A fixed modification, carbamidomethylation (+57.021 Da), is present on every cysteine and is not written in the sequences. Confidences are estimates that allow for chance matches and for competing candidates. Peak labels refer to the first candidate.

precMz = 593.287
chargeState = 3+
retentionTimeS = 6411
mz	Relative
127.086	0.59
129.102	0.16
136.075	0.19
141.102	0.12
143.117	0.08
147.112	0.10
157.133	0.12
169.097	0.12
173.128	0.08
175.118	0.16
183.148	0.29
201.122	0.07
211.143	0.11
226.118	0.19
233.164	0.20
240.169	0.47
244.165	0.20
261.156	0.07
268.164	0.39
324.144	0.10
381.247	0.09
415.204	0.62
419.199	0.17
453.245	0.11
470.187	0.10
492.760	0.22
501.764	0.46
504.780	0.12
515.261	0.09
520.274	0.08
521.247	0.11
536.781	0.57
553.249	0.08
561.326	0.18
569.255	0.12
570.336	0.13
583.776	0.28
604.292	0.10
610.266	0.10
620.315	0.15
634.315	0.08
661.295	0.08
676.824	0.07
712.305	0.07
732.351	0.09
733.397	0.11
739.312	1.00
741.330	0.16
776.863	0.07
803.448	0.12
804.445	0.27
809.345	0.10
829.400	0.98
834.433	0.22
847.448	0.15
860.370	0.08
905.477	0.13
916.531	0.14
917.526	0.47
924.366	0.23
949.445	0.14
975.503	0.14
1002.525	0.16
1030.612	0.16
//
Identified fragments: 129.102 y1-H2O | 147.112 y1 | 261.156 y2 | 324.144 b2 | 415.204 y7²⁺ | 470.187 int. PQDE | 520.274 y9²⁺ | 553.249 b4 | 569.255 int. PQDEV | 604.292 y5 | 610.266 b5 | 732.351 y6 | 739.312 b6 | 829.400 y7 | 949.445 b8
Proposed sequence: HWQTGEPLPQDEVNK, 99%
Mods: none | Matched intensity: 30% | Bonds covered: 9 of 14 | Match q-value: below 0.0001 | Residues whose order the peaks leave open: H1-W2, Q3-T4, P7-L8, D11-V13
Another precursor seems to contribute: LPQNLVQAM(ox)R, 2+, precursor 593.32. Ions: 175.118 y1 | 211.143 b2 | 453.245 b4 | 521.247 y4 | 620.315 y5 | 733.397 y6 | 847.448 y7 | 975.503 y8

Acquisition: The digesting enzyme was trypsin. How were the spectra acquired? On Q Exactive, using HCD.